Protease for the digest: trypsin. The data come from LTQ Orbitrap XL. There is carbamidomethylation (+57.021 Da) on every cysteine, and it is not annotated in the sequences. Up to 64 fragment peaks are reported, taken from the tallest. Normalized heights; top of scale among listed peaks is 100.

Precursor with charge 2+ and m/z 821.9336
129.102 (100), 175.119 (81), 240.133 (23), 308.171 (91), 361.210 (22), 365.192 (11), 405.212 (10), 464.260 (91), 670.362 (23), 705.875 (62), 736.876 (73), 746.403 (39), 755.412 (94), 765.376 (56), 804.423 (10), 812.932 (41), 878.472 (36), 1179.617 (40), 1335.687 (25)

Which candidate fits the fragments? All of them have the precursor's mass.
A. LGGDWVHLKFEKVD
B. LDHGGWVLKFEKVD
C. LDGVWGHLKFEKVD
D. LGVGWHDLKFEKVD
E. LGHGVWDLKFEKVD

Candidate E. Count the b and y ions that match: 5 for A, 4 for B, 4 for C, 5 for D and 10 for E.

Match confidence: 99%
Peaks accounted for: b3 308.171 | y3 361.210 | b4 365.192 | int. KFE 405.212 | b5 464.260 | b12++ 705.875 | y12++ 736.876 | b13-H2O++ 746.403 | b13++ 755.412 | b7 765.376 | precursor-H2O++ 812.932 | y9 1179.617 | y11 1335.687